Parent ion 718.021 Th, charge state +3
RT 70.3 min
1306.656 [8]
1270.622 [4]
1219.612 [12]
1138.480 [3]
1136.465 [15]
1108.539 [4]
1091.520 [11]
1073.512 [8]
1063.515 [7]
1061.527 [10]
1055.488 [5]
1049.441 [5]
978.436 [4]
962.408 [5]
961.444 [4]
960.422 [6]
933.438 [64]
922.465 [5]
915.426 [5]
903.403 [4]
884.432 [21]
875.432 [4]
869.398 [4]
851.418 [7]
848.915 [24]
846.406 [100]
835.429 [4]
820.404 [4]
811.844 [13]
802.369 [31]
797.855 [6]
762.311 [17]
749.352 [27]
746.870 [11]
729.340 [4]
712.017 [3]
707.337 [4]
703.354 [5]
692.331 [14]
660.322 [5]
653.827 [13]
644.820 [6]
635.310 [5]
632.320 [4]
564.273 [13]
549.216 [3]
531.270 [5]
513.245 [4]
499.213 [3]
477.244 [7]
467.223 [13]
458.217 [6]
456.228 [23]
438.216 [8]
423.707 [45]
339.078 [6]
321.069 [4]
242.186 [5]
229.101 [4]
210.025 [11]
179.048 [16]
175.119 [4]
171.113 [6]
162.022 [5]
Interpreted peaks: 175.119 y1+, 477.244 y5+, 564.273 y6+, 635.310 y7+, 692.331 y8+, 749.352 y9+, 846.406 y10+, 423.707 y10++, 933.438 y11+, 467.223 y11++, 1061.527 y12+, 531.270 y12++, 703.354 y16++, 746.870 y17++, 820.404 y18++, 848.915 y19++, 884.432 y20++, 456.228 b4+, 513.245 b5+, 660.322 b6+, 978.436 b10+, 1091.520 b11+, 1219.612 b12+, 1306.656 b13+, 653.827 b13++, 915.426 y11-H2O+, 458.217 y11-H2O++, 875.432 y20-H2O++, 438.216 b4-H2O+, 729.340 b7-H2O+, 960.422 b10-H2O+, 1073.512 b11-H2O+, 644.820 b13-H2O++, 229.101 a2+, 632.320 a6+, 712.017 prec-H2O+++, 242.186 int. LK
First choice: C[Pyro-carbamidomethyl]LKAGFSSGSLKSPGGASGGSTR
Probability: 70%
Also possible: anything else, 30%
Measured neutral mass: 2151.041 Da

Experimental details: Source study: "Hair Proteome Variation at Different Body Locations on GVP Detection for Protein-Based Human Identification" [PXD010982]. Organism of origin: Homo sapiens. Conditions of this sample: material: hair. The digesting enzyme was trypsin. Precursors were fragmented using HCD; instrument: Q Exactive.